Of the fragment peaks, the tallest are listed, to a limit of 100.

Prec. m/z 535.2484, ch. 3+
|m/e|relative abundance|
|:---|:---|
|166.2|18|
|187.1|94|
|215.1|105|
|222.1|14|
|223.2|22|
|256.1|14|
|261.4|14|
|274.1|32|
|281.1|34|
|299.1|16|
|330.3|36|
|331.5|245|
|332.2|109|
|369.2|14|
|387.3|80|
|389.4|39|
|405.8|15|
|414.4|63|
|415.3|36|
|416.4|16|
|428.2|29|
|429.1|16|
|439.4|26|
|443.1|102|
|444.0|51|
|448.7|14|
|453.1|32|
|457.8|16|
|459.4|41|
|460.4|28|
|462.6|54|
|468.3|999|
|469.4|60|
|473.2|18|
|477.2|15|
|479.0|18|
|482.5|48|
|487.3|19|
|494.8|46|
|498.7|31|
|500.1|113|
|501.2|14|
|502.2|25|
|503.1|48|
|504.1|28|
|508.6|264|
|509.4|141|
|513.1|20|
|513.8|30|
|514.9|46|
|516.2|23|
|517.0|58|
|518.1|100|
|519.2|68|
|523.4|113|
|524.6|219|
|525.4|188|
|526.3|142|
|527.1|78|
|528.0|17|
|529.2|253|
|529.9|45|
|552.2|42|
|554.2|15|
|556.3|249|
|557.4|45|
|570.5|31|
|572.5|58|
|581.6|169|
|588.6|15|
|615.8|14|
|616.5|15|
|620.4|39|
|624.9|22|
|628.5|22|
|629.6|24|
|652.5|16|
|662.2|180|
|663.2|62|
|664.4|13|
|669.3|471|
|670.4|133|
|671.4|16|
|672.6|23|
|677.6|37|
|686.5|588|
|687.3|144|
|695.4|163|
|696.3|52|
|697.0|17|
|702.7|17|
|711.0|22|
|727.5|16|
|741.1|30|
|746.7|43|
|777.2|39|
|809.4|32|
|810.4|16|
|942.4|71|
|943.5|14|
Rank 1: DVDIIIGTDPDC(+57.02)DR (near certain, 99%)
Modifications: carbamidomethylation on C12
Molecular formula: C65H106N18O27S
Calculated mass: 1602.7196 Da
Precursor error: +2.4 ppm
Bond coverage: 6 of 13
Observed mass: 1602.723 Da
Fragment matches: 468.3 is y8 2+; 686.5 is y12-H2O 2+; 669.3 is b6; 529.2 is p-H2O 3+; 556.3 is b5; 331.5 is y5 2+; 524.6 is y9 2+; 662.2 is y5; 581.6 is y10 2+; 695.4 is y12 2+; 670.4 is b6 isotope; 215.1 is b2; 443.1 is b4; 187.1 is a2; 942.4 is b9; 663.2 is y5 isotope; 557.4 is b5 isotope; 777.2 is y6; 809.4 is b8-H2O; 810.4 is b8-H2O isotope; 943.5 is b9 isotope

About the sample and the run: In terms of species, the sample is from Eubacterium limosum. Experimental condition: strain: ATCC 8486; genome: CP019962.1; material: cells; treatment: gamma-butyrobetaine as growth substrate; dose: 50 mM; medium: defined anaerobic low salt medium. Digestion of the proteins employed trypsin. The mass spectrometer was Orbitrap Fusion. Fragment masses are of low resolution, good to about 0.5 m/z.